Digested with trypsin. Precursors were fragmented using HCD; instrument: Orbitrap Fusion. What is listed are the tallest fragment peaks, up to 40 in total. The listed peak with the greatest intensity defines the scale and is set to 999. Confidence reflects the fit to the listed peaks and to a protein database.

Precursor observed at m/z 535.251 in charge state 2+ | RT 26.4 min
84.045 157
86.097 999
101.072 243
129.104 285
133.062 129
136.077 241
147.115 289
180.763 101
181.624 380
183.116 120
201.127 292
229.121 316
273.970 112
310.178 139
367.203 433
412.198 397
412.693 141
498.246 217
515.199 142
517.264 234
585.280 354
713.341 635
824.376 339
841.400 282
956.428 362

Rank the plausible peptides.
LDQGASMGYK 0.99

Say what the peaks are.
* 147.115 = y1+
* 310.178 = y2+
* 367.203 = y3+
* 498.246 = y4+
* 585.280 = y5+
* 713.341 = y7+
* 841.400 = y8+
* 956.428 = y9+
* 229.121 = b2+
* 129.104 = y1-H2O+
* 824.376 = y8-NH3+
* 412.198 = y8-H2O++
* 412.693 = y8-NH3++
* 201.127 = a2+
* 84.045 = immonium Q-NH3
* 86.097 = immonium L/I
* 101.072 = immonium Q
* 136.077 = immonium Y